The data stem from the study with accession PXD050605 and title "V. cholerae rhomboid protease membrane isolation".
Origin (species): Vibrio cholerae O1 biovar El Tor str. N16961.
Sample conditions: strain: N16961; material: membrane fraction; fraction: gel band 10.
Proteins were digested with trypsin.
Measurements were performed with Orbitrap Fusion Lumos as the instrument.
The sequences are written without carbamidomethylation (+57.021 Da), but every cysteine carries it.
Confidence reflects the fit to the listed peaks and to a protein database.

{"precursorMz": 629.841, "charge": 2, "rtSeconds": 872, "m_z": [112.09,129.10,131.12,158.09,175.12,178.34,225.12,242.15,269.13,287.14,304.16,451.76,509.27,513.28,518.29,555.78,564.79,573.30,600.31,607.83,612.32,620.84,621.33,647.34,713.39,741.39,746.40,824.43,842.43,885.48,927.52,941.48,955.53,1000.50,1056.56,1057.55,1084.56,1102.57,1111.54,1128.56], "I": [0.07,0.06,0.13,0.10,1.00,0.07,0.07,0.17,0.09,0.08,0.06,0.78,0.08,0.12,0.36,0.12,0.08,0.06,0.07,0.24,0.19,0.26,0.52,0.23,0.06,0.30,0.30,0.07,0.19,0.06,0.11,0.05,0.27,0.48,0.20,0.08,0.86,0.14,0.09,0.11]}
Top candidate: LQDRVETLER (confident)
Share of listed intensity explained: 83% | Bonds covered: 9 of 9 | Precursor neutral mass: 1257.667 Da | Stretches of unproven order: none
Annotated peaks: 175.12 y(1)+, 1084.56 b(9)+, 451.76 y(7)++, 621.33 precursor-NH3++, 1000.50 y(8)-NH3+, 518.29 y(4)+, 741.39 b(6)+, 746.40 y(6)+, 955.53 b(8)+, 620.84 precursor-H2O++, 647.34 y(5)+, 1056.56 a(9)+, 842.43 b(7)+, 242.15 b(2)+, 513.28 b(4)+, 1128.56 y(9)-NH3+, 927.52 a(8)+, 158.09 y(1)-NH3+, 564.79 y(9)-NH3++, 509.27 y(8)++, 287.14 y(2)-NH3+, 225.12 b(2)-NH3+, 112.09 imm R-NH3, 824.43 b(7)-H2O+, 885.48 y(7)-NH3+, 573.30 y(9)++, 304.16 y(2)+